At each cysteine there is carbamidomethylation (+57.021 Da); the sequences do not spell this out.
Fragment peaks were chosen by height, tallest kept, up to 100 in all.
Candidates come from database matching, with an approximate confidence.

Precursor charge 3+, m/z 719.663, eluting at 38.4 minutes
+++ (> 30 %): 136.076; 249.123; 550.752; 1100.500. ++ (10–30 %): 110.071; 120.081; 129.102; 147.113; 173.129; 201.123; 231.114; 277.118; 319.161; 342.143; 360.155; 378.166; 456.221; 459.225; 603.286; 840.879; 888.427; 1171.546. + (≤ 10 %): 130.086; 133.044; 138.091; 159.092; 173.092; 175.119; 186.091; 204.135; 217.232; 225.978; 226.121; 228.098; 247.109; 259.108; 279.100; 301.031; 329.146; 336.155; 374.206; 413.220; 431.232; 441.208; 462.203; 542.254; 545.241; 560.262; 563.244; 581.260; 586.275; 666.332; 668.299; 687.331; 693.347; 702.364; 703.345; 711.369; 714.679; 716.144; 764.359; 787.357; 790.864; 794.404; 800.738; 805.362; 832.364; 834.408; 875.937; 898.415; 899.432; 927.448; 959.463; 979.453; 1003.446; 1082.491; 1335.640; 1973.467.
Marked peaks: 110.071: imm(H); 120.081: imm(F); 129.102: y1-H2O; 130.086: y1-NH3; 136.076: imm(Y); 147.113: y1; 173.129: internal-TV-CO; 201.123: internal-TV; 204.135: y2; 249.123: a2; 259.108: b2-H2O; 277.118: b2; 319.161: y3; 336.155: internal-TYA; 360.155: b3-H2O; 378.166: b3; 456.221: y4; 459.225: b4-H2O; 550.752: y10++; 586.275: y11++; 603.286: y5; 702.364: y6; 832.364: y16-NH3++; 840.879: y16++; 888.427: y8; 1003.446: y9; 1082.491: y10-H2O; 1100.500: y10; 1171.546: y11
Candidates, best first: {"EFTVTGSTYAPDGEVFHDGK": 0.99}
Modified residues: none
Calculated mass: 2155.9698 Da
Share of listed intensity explained: 62%
Backbone bonds with an ion: 13 of 19
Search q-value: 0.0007
Stretches of unproven order: E1-F2, T5-Y9, G13-E14

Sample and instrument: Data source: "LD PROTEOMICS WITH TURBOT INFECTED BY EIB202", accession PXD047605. The sample was obtained from Scophthalmus maximus. Conditions of this sample: material: liver lipid droplets; time: 48 hours post-injection; treatment: PBS injection (control). Digestion was done with trypsin. Spectra were acquired by HCD fragmentation; the instrument was Q Exactive HF.